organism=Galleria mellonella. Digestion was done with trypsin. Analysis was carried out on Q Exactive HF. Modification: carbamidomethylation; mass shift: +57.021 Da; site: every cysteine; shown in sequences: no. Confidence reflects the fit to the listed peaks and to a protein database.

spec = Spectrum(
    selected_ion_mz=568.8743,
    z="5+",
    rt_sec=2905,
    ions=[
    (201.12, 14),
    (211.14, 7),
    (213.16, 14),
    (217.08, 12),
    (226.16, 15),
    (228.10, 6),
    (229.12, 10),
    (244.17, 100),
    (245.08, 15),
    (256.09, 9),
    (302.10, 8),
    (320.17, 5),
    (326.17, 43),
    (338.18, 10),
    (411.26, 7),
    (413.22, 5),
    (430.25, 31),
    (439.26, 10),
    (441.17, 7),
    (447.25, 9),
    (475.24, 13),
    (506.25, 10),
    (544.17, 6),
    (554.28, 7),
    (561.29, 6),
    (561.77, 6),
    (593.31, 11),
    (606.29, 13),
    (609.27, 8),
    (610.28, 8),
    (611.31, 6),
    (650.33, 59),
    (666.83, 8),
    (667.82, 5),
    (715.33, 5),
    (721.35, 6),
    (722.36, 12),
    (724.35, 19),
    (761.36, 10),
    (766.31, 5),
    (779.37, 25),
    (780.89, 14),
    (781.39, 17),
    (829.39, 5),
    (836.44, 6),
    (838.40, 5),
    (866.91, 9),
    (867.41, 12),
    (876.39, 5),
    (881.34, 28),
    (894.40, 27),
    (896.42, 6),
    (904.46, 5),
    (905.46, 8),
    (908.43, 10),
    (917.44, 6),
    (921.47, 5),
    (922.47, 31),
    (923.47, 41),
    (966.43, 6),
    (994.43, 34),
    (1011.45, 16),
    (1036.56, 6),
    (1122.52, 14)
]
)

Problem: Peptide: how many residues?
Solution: The peptide is 24 residues long.

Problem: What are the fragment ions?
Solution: 201.12 [b2], 211.14 [internal-PL], 217.08 [internal-DE-CO], 226.16 [y2-H2O], 229.12 [b4-H2O²⁺], 244.17 [y2], 245.08 [internal-DE], 302.10 [internal-DEG], 320.17 [b3-H2O], 326.17 [internal-PLD], 338.18 [b3], 413.22 [y3-NH3], 430.25 [y3], 439.26 [internal-PLDL], 441.17 [b7²⁺], 447.25 [a4], 475.24 [b4], 544.17 [internal-HMCD], 554.28 [internal-PLDLD], 593.31 [y4], 606.29 [b5], 611.31 [internal-PLDLDG], 650.33 [y5], 666.83 [b11²⁺], 724.35 [b12²⁺], 761.36 [y6-H2O], 766.31 [b6], 779.37 [y6], 780.89 [b13²⁺], 781.39 [b13²⁺ iso1], 829.39 [b14-H2O²⁺], 838.40 [b14²⁺], 866.91 [b15²⁺], 867.41 [b15²⁺ iso1], 876.39 [y7-H2O], 881.34 [b7], 894.40 [y7], 908.43 [b16-H2O²⁺], 917.44 [b16²⁺], 966.43 [a8], 994.43 [b8], 1122.52 [b9]

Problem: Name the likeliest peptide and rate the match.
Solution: LSHHMCDLKPLDLDGTLDEGYWPK - 99%

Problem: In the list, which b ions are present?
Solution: b2, b3, b4, b5, b6, b7, b8, b9, b11, b12, b13, b14, b15 and b16.